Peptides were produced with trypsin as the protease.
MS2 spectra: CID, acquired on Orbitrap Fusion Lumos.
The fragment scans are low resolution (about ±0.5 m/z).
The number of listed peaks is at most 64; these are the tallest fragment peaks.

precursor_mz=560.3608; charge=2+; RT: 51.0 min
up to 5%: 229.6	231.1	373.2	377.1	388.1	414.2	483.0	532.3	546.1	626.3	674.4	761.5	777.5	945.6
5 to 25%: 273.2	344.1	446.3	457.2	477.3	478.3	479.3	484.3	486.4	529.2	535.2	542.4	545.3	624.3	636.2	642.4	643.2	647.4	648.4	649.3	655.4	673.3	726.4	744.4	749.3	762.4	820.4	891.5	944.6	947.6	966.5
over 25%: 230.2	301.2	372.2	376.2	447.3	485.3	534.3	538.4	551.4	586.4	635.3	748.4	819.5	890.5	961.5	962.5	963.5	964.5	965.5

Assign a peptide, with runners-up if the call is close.
1) (+229.16)-AALTSAK(+229.16) (almost certain, 99%)

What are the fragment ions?
273.2 [a1] | 301.2 [b1] | 344.1 [a2] | 372.2 [b2] | 373.2 [b2 M+1] | 376.2 [y1] | 377.1 [y1 M+1] | 447.3 [y2] | 457.2 [a3] | 485.3 [b3] | 486.4 [b3 M+1] | 534.3 [y3] | 535.2 [y3 M+1] | 551.4 [prec-H2O++] | 586.4 [b4] | 635.3 [y4] | 636.2 [y4 M+1] | 655.4 [b5-H2O] | 673.3 [b5] | 674.4 [b5 M+1] | 726.4 [b6-H2O] | 744.4 [b6] | 748.4 [y5] | 749.3 [y5 M+1] | 819.5 [y6] | 820.4 [y6 M+1]

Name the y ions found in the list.
y1, y2, y3, y4, y5 and y6.

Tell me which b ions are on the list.
b1, b2, b3, b4, b5 and b6.

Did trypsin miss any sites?
It has none.